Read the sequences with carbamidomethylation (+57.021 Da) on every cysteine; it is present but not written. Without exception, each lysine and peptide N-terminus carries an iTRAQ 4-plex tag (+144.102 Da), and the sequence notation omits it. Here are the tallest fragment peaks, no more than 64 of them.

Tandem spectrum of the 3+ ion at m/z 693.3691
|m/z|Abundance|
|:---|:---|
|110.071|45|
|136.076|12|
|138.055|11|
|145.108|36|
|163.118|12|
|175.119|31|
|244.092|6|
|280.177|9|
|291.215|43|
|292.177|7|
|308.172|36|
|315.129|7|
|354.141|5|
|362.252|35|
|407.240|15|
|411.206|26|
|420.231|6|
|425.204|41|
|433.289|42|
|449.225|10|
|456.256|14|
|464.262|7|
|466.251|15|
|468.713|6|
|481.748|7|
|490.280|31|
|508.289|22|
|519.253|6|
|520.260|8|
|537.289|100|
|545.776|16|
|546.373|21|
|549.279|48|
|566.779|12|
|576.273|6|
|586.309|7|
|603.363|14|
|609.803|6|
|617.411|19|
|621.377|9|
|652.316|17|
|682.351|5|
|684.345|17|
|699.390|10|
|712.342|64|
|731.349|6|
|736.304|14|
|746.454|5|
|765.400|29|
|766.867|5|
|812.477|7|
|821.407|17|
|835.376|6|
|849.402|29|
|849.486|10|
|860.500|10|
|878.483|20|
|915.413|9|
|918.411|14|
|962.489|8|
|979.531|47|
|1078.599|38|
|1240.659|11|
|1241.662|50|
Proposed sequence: FQEYHIQQNEALAAK (prob. 0.99)
Mods: only the fixed ones
Chemical formula: C88[13C]6H144N24[15N]2O27
Calculated mass: 2077.0836 Da
Explained intensity: 44%
Backbone bonds with an ion: 13 of 14
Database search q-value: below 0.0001
Protein match: Mitochondrial import inner membrane translocase subunit Tim9 (Timm9, Q9WV98)
Location: 67-81
Neutral mass: 2077.085 Da
Annotated peaks:
- b(4), 712.342
- b(3), 549.279
- imm(H), 110.071
- y(1), 291.215
- y(3), 433.289
- b(5)^2, 425.204
- whole tag, 145.108
- y(2), 362.252
- b(5), 849.402
- y(4), 546.373
- y(5), 617.411
- a(4), 684.345
- a(5), 821.407
- b(7)^2, 545.776
- imm(Y), 136.076
- y(7), 860.500
- b(6), 962.489
- b(1), 292.177
- b(6)^2, 481.748
- internal-NEA, 315.129
- b(8)^2, 609.803
- b(10)^2, 731.349
- internal-NE, 244.092
- y(6), 746.454
- b(11)^2, 766.867

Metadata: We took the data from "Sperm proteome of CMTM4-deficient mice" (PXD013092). Taxon: Mus musculus. The sample: material: sperm; itraq mix: Cmtm4 knockout and wild type. The digestion used trypsin. Instrument of acquisition: Q Exactive.